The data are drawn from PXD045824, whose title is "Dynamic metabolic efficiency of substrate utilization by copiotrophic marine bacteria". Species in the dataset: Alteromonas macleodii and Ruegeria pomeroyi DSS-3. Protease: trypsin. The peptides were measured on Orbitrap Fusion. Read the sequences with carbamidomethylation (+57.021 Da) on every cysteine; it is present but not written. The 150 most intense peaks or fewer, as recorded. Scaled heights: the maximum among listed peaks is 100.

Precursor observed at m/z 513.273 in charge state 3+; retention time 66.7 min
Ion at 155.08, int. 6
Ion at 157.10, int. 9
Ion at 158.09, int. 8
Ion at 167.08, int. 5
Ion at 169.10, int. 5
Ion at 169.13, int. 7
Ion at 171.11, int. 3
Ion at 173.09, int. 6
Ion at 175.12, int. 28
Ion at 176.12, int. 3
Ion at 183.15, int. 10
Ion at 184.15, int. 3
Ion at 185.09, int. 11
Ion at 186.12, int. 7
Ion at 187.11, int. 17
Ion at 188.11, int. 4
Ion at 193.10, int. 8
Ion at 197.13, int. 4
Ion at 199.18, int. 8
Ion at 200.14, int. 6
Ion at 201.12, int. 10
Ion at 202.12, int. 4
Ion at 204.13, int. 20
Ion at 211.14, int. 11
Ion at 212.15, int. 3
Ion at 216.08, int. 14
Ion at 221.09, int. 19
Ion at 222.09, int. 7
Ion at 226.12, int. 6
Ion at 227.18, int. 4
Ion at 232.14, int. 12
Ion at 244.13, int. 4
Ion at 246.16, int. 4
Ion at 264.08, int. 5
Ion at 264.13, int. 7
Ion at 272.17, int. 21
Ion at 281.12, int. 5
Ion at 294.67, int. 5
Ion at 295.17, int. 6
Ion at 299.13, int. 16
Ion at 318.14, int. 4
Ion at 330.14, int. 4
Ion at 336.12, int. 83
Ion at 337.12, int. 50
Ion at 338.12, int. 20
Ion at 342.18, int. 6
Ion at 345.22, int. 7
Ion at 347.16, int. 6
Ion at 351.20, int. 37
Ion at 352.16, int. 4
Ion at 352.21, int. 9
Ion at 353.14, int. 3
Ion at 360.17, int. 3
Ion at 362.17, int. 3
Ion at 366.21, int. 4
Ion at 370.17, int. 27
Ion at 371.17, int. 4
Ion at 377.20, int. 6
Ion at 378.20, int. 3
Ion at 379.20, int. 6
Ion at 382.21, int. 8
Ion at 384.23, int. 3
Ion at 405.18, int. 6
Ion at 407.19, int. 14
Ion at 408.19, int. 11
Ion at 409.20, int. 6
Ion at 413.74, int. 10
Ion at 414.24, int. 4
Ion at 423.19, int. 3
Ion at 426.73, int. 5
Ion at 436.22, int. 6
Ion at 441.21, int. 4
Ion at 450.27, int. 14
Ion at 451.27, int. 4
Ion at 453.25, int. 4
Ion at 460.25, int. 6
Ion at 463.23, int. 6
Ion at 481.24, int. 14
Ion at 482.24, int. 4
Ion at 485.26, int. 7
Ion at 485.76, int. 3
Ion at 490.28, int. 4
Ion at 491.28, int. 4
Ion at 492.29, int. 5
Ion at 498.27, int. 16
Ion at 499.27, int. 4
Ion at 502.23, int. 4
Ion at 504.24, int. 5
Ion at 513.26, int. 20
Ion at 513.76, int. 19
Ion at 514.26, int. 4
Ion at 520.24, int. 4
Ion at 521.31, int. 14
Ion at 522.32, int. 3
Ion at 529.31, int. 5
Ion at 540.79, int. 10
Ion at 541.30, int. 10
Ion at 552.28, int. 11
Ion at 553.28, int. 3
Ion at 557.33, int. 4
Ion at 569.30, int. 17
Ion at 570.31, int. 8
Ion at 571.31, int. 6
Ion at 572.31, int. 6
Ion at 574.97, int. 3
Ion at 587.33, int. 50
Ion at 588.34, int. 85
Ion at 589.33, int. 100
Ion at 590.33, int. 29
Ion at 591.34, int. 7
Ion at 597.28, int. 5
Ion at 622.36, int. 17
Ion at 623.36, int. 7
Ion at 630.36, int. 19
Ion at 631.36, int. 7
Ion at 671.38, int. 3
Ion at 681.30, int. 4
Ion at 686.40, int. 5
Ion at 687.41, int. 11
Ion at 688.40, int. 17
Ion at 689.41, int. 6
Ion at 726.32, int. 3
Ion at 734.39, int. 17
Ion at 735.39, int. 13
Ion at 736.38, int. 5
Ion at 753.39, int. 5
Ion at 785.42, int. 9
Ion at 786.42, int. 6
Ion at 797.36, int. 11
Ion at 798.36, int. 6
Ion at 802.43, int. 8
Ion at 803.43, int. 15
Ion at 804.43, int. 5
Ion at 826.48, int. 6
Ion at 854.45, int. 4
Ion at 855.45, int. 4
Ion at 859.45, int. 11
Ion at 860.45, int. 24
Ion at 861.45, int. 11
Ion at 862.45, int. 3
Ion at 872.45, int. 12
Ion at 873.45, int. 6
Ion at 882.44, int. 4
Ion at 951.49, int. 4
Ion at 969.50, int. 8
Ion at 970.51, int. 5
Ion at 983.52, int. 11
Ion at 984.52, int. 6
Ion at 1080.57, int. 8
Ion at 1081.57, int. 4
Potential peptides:
- KAPSNAPSYTAVFGK | 99%
Formula: C70H108N18O21
Calculated monoisotopic mass: 1536.7936 Da
Bond coverage: 11 of 14
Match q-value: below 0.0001
Neutral mass: 1536.797 Da
Stretches of unproven order: K1-A2, P3-S4, G14-K15
Fragment assignments: 186.12 y2-H2O; 187.11 y2-NH3; 188.11 y2-NH3 iso1; 200.14 b2; 204.13 y2; 351.20 y3; 352.21 y3 iso1; 366.21 b4-H2O; 377.20 b8++; 384.23 b4; 450.27 y4; 451.27 y4 iso1; 481.24 b5-NH3; 482.24 b5-NH3 iso1; 485.26 y9++; 485.76 y9++ iso1; 498.27 b5; 499.27 b5 iso1; 521.31 y5; 552.28 b6-NH3; 553.28 b6-NH3 iso1; 569.30 b6; 570.31 b6 iso1; 571.31 b6 iso2; 622.36 y6; 623.36 y6 iso1; 753.39 b8; 785.42 y7; 786.42 y7 iso1; 854.45 y8-H2O; 872.45 y8; 873.45 y8 iso1; 951.49 y9-H2O; 969.50 y9; 970.51 y9 iso1